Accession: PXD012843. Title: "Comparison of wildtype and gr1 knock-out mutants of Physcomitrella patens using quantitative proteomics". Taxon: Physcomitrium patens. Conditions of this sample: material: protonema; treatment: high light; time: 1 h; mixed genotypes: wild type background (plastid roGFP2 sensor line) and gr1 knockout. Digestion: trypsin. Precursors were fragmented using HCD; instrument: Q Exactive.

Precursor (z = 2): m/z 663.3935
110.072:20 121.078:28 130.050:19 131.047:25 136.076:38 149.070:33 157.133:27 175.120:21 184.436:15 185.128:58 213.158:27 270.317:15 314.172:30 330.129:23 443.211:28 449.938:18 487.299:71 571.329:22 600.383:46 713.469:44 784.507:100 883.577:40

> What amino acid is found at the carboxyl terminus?
Arginine, written R.

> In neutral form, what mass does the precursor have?
1324.772 Da. Working: subtract the proton mass 1.00728 from the m/z, then multiply by 2.

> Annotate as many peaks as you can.
y1 at 175.120, y4 at 487.299, y5 at 600.383, y6 at 713.469, y7 at 784.507, y8 at 883.577, y10 2+ at 571.329, b2 at 185.128, b3 at 314.172, b4 at 443.211, a2 at 157.133, AEE internal at 330.129

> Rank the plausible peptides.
{"IAEEVAIIPSKR": "99%"}

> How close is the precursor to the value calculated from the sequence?
Expected m/z 663.3930; deviation +0.8 ppm.

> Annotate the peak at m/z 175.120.
The peak at m/z 175.120 is assigned to y1, which represents the last residue (R), charge 1+.